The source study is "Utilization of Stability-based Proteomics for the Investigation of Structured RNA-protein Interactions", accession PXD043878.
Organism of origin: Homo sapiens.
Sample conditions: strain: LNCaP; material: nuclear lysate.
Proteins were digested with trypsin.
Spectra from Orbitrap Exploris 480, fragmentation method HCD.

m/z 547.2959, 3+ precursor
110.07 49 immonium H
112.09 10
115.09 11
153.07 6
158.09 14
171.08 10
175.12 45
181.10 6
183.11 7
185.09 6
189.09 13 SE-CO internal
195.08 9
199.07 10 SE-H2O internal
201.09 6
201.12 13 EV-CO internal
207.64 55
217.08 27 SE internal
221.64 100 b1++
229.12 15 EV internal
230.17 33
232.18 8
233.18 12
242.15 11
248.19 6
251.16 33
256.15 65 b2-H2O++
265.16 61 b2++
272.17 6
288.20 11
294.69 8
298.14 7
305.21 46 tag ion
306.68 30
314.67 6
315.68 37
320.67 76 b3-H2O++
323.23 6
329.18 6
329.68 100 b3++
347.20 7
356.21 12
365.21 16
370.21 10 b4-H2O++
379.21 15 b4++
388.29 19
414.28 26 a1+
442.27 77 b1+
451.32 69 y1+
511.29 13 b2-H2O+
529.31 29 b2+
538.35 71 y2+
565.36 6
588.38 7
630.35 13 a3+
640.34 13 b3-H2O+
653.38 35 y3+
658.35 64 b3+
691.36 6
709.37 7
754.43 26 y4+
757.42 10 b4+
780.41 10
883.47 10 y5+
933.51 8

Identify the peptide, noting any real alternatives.
(tmtpro)-HSEVETDSK(tmtpro) (confidence 0.99)

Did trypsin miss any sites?
None.

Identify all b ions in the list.
b1, b2, b3 and b4.

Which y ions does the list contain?
y1, y2, y3, y4 and y5.

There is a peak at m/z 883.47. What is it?
That's y5+ at m/z 883.47, in other words the last 5 residues (ETDSK), charge 1+.